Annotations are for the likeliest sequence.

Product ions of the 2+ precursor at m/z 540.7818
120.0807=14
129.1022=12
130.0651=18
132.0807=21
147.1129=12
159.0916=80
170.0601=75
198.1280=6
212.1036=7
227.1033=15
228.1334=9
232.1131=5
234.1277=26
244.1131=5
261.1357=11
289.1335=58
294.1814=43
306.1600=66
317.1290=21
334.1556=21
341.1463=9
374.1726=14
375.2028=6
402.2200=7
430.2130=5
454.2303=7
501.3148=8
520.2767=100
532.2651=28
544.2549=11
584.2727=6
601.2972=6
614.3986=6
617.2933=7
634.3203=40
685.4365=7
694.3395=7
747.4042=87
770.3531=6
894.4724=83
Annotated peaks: 520.2767 [y4], 747.4042 [y6], 894.4724 [y7], 159.0916 [W immonium], 306.1600 [a2], 294.1814 [y2], 634.3203 [y5], 532.2651 [p-17^2], 334.1556 [b2], 227.1033 [internal PE], 120.0807 [F immonium], 374.1726 [internal PEF], 129.1022 [y1-18], 147.1129 [y1], 544.2549 [b4-17], 341.1463 [internal NPE], 228.1334 [internal LN], 617.2933 [y5-17], 212.1036 [internal NP], 454.2303 [internal LNPE], 770.3531 [b6-17], 375.2028 [internal FLN]
Suggested sequence: WFLNPEFK (confidence 99%)
Monoisotopic mass: 1079.5440 Da
Mass error: +4.7 ppm
Intensity explained: 69%
Cleavages seen: 6 of 7
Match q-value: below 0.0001
Protein match: Glucose-6-phosphate isomerase (pgi, F0REV5)
Protein positions: 226-233
Precursor neutral mass: 1079.549 Da

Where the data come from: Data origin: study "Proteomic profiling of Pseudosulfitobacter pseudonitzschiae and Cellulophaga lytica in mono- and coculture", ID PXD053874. The study's record names Cellulophaga lytica and Pseudosulfitobacter pseudonitzschiae. Sample conditions: material: cells from agar colonies; medium: RMAR agar (1.2% agar). Proteolysis was carried out with trypsin. Peptides were fragmented with HCD and the spectra were recorded on Orbitrap Exploris 480.